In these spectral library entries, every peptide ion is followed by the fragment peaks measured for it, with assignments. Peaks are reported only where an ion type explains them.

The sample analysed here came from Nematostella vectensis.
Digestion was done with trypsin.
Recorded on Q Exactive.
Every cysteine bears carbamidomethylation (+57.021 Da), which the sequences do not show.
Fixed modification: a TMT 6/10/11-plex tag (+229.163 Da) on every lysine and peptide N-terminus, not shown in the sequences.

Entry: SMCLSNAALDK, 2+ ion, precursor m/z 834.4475
133.0428 <4> = C(cam) immonium
230.1694 <100> = intact tag
289.2063 <6> = a_1
317.2010 <18> = b_1
376.2745 <78> = y_1
420.2468 <6> = a_2
448.2410 <12> = b_2
491.3011 <15> = y_2
580.2762 <9> = a_3
604.3841 <13> = y_3
608.2718 <21> = b_3
675.4208 <14> = y_4
693.3591 <7> = a_4
721.3554 <13> = b_4
746.4564 <7> = y_5
780.3920 <3> = a_5
808.3845 <10> = b_5
860.4999 <8> = y_6
894.4359 <3> = a_6
904.4158 <2> = b_6-H2O
922.4276 <15> = b_6
929.5242 <2> = y_7-H2O
947.5337 <15> = y_7
965.4747 <4> = a_7
993.4658 <18> = b_7
1036.5090 <3> = a_8
1060.6157 <6> = y_8
1064.5035 <19> = b_8
1177.5897 <7> = b_9
1220.6465 <6> = y_9
1274.6073 <2> = b_10-H2O
1275.5852 <2> = b_10-NH3
1292.6133 <26> = b_10
1351.6873 <5> = y_10
ID confidence: 99%

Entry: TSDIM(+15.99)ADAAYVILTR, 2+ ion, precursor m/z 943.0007
112.0867 <4> = R-NH3 immonium
136.0752 <18> = Y immonium
158.0901 <5> = y_1-NH3
175.1183 <28> = y_1
230.1693 <100> = intact tag
259.1388 <8> = y_2-NH3
276.1659 <6> = y_2
303.2216 <6> = a_1
331.2165 <17> = b_1
372.2225 <4> = y_3-NH3
389.2496 <6> = y_3
418.2482 <5> = b_2
505.2806 <5> = a_3
533.2747 <55> = b_3
601.4005 <3> = y_5
618.3639 <25> = a_4
646.3595 <12> = b_4
764.4654 <3> = y_6
800.4290 <4> = b_6-CH4SO
835.4999 <4> = y_7
906.5378 <35> = y_8
915.4572 <16> = b_7-CH4SO
979.4581 <3> = b_7
986.4912 <3> = b_8-CH4SO
1021.5590 <6> = y_9
1057.5266 <9> = b_9-CH4SO
1092.6003 <10> = y_10
1121.5348 <4> = b_9
1175.6455 <13> = y_11-CH4SO
1220.5944 <7> = b_10-CH4SO
1288.7208 <28> = y_12-CH4SO
1319.6580 <9> = b_11-CH4SO
1383.6681 <4> = b_11
1432.7438 <3> = b_12-CH4SO
1490.7803 <14> = y_14-CH4SO
1591.8186 <9> = b_13-H2O
1646.8698 <3> = b_14-CH4SO
ID confidence: 99%

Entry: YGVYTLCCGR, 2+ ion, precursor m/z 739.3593
112.0868 <13> = R-NH3 immonium
133.0426 <28> = C(cam) immonium
136.0752 <9> = Y immonium
157.1077 <3> = y_1-H2O
158.0917 <17> = y_1-NH3
175.1184 <31> = y_1
215.1130 <7> = y_2-NH3
218.0585 <4> = int(CG)
230.1693 <100> = intact tag
232.1395 <8> = y_2
247.1070 <2> = int(YT-H2O)
265.1173 <2> = int(YT)
274.1209 <3> = int(LC)
293.0720 <1> = int(CC-CO)
320.1592 <2> = int(GVY)
321.0671 <9> = int(CC)
365.2369 <23> = a_1
375.1431 <17> = y_3-NH3
375.1677 <2> = int(TLC)
378.0885 <4> = int(CCG)
392.1697 <10> = y_3
393.2321 <26> = b_1
421.2071 <2> = int(GVYT)
422.2592 <2> = a_2
450.2532 <27> = b_2
521.3265 <16> = a_3
535.1726 <12> = y_4-NH3
549.3212 <31> = b_3
552.1989 <7> = y_4
648.2540 <3> = y_5-NH3
665.2834 <7> = y_5
684.3883 <5> = a_4
712.3836 <27> = b_4
749.3014 <3> = y_6-NH3
766.3295 <13> = y_6
785.4359 <5> = a_5
795.4204 <10> = b_5-H2O
813.4305 <36> = b_5
898.5186 <6> = a_6
908.5035 <6> = b_6-H2O
912.3651 <2> = y_7-NH3
926.5149 <18> = b_6
929.3921 <25> = y_7
1028.4625 <7> = y_8
1058.5482 <6> = a_7
1068.4459 <2> = y_9-NH3
1085.4816 <48> = y_9
1086.5522 <9> = b_7
1218.5786 <3> = a_8
1228.5737 <7> = b_8-H2O
1246.5717 <2> = b_8
ID confidence: 99%

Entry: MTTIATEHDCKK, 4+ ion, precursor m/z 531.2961
102.0550 <17> = E immonium
110.0712 <71> = H immonium
155.0810 <5> = int(AT-H2O)
173.0915 <3> = int(AT)
203.1019 <4> = int(TT)
230.1694 <46> = intact tag
253.0920 <7> = int(HD)
333.2148 <3> = a_1
361.2092 <12> = b_1
376.2745 <19> = y_1
535.3096 <8> = a_3
545.2933 <22> = b_3-H2O
563.3041 <85> = b_3
648.3925 <8> = a_4
658.3770 <11> = b_4-H2O
676.3871 <49> = b_4
733.5303 <9> = y_2
747.4240 <33> = b_5
848.4724 <12> = b_6
893.5616 <65> = y_3
949.5171 <3> = a_7
959.5040 <9> = b_7-H2O
977.5139 <11> = b_7
1008.5880 <100> = y_4
1114.5737 <3> = b_8
1145.6460 <50> = y_5
1229.5970 <4> = b_9
1256.6783 <19> = y_6-H2O
1274.6884 <33> = y_6
1357.7267 <5> = y_7-H2O
1375.7358 <50> = y_7
1428.7628 <10> = y_8-H2O
1446.7723 <35> = y_8
1559.8505 <5> = y_9
1761.9517 <5> = y_11
ID confidence: 99%